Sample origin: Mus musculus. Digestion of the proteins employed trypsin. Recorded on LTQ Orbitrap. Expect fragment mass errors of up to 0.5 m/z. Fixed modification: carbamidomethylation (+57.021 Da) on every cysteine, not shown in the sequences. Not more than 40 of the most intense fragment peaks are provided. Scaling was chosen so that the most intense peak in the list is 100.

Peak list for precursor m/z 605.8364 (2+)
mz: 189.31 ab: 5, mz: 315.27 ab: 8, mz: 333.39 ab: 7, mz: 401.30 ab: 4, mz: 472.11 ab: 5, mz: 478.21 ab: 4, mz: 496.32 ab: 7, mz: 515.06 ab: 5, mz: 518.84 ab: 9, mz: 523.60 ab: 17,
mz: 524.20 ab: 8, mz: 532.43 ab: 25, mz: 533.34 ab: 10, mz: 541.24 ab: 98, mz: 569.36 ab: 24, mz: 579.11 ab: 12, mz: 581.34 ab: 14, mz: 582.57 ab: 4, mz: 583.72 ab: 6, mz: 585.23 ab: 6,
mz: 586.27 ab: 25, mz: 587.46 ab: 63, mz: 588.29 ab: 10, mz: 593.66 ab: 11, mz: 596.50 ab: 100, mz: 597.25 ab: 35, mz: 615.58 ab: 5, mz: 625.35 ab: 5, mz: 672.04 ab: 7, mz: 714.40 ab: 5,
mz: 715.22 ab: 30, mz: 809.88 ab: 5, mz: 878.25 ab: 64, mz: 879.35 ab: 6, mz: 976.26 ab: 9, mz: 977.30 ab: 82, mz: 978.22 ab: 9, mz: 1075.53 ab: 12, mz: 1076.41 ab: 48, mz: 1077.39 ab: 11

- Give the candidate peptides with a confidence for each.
  K[Label:13C(6)]VVYENAYGR[Label:13C(6)] (prob. 99%)

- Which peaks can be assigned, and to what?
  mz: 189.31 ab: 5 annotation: none, mz: 315.27 ab: 8 annotation: b3-H2O, mz: 333.39 ab: 7 annotation: b3, mz: 401.30 ab: 4 annotation: y3, mz: 472.11 ab: 5 annotation: y4, mz: 478.21 ab: 4 annotation: b4-H2O, mz: 496.32 ab: 7 annotation: b4, mz: 515.06 ab: 5 annotation: none, mz: 518.84 ab: 9 annotation: none, mz: 523.60 ab: 17 annotation: none,
mz: 524.20 ab: 8 annotation: none, mz: 532.43 ab: 25 annotation: none, mz: 533.34 ab: 10 annotation: none, mz: 541.24 ab: 98 annotation: none, mz: 569.36 ab: 24 annotation: none, mz: 579.11 ab: 12 annotation: none, mz: 581.34 ab: 14 annotation: none, mz: 582.57 ab: 4 annotation: none, mz: 583.72 ab: 6 annotation: none, mz: 585.23 ab: 6 annotation: none,
mz: 586.27 ab: 25 annotation: y5, mz: 587.46 ab: 63 annotation: none, mz: 588.29 ab: 10 annotation: none, mz: 593.66 ab: 11 annotation: none, mz: 596.50 ab: 100 annotation: prec-H2O 2+, mz: 597.25 ab: 35 annotation: none, mz: 615.58 ab: 5 annotation: none, mz: 625.35 ab: 5 annotation: b5, mz: 672.04 ab: 7 annotation: none, mz: 714.40 ab: 5 annotation: none,
mz: 715.22 ab: 30 annotation: y6, mz: 809.88 ab: 5 annotation: none, mz: 878.25 ab: 64 annotation: y7, mz: 879.35 ab: 6 annotation: y7 isotope, mz: 976.26 ab: 9 annotation: none, mz: 977.30 ab: 82 annotation: y8, mz: 978.22 ab: 9 annotation: y8 isotope, mz: 1075.53 ab: 12 annotation: none, mz: 1076.41 ab: 48 annotation: y9, mz: 1077.39 ab: 11 annotation: y9 isotope

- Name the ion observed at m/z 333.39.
  The annotation at m/z 333.39 is b3, which stands for the first 3 residues (KVV), charge 1+.

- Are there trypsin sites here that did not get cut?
  No missed sites.